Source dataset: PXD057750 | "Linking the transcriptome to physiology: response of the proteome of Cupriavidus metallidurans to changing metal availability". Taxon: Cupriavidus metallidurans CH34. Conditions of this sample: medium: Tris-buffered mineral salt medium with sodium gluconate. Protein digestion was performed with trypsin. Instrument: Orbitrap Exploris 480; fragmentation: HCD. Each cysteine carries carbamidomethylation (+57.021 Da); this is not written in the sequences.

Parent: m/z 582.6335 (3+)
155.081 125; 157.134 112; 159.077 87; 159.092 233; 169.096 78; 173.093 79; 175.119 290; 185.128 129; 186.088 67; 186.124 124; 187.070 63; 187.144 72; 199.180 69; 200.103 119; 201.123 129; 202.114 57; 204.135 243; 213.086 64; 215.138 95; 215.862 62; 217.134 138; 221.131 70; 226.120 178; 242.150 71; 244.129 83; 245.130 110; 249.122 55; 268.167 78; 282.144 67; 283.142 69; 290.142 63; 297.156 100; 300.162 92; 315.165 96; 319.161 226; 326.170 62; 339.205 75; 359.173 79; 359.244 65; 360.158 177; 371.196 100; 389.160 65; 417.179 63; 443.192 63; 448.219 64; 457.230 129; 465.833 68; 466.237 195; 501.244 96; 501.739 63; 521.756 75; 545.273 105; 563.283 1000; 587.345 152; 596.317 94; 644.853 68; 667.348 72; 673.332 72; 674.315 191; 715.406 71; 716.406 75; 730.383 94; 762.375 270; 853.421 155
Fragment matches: 204.135 is y2 +GK, 319.161 is y3 +D, 563.283 is y5 +PF, 282.144 is y5^2+, 762.375 is y7 +AQ, 244.129 is b3 +AAT, 315.165 is b4 +A, 501.244 is b5 +W, 186.124 is y2-H2O, 448.219 is y4-H2O, 545.273 is y5-H2O, 673.332 is y6-H2O, 674.315 is y6-NH3, 226.120 is b3-H2O, 297.156 is b4-H2O, 596.317 is b6-H2O, 667.348 is b7-H2O, 853.421 is b9-H2O, 155.081 is internal-AT-H2O, 157.134 is internal-LA-CO, 159.077 is internal-AD-CO, 173.093 is internal-AT, 185.128 is internal-LA, 187.070 is internal-AD, 200.103 is internal-AQ, 217.134 is internal-PF-CO, 245.130 is internal-PF, 359.173 is internal-TAW, 360.158 is internal-PFD, 371.196 is internal-LADA, 417.179 is internal-PFDG, 159.092 is imm. W
Best hit: AATAWLADALAQPFDGK - secure
Mods: none; Precursor mass error: +0.1 ppm; Cleavages seen: 7 of 16; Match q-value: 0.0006; From protein: Metallophosphoesterase (Rmet_0638, Q1LQQ2); Taxon: Cupriavidus metallidurans; Measured neutral mass: 1744.879 Da; Stretches of unproven order: A1-T3, L6-L10, A11-Q12, P13-F14, G16-K17